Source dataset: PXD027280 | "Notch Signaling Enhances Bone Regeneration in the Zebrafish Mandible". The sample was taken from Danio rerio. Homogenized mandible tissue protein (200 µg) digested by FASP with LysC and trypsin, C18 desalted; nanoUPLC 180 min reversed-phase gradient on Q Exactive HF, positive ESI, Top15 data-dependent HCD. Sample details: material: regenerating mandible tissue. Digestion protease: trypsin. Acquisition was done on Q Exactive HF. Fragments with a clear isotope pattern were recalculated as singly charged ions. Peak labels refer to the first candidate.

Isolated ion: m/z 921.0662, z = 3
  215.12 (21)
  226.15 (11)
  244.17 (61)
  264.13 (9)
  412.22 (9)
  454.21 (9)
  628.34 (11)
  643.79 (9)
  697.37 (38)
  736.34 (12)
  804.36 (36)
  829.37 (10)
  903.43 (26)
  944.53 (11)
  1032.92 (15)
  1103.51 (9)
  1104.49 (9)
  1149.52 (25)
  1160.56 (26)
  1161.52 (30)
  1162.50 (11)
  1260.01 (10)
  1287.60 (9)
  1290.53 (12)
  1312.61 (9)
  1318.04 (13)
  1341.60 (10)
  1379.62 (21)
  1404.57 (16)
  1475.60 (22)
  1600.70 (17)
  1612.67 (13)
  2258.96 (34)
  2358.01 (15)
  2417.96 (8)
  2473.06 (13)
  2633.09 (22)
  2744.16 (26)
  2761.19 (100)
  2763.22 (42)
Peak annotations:
244.17 y2
697.37 y6
1290.53 y11
1404.57 y12
1475.60 y13
1612.67 y14
2358.01 y21
2473.06 y22
2633.09 y23
1149.52 b10
643.79 b11^2
736.34 b13^2
1600.70 b14
829.37 b15^2
1032.92 b18^2
2258.96 b20
226.15 y2-H2O
2761.19 parent
454.21 internal PPC(cam)V
Proposed peptide: KC(cam)DVGFELAEHANEGSC(cam)C(cam)PPC(cam)VPK - 0.99
Modified residues: carbamidomethylation on C2, carbamidomethylation on C17, carbamidomethylation on C18 and carbamidomethylation on C21
Calculated monoisotopic mass: 2760.1764 Da
Precursor error: +0.1 ppm
Matched intensity: 56%
Cleavages seen: 12 of 23
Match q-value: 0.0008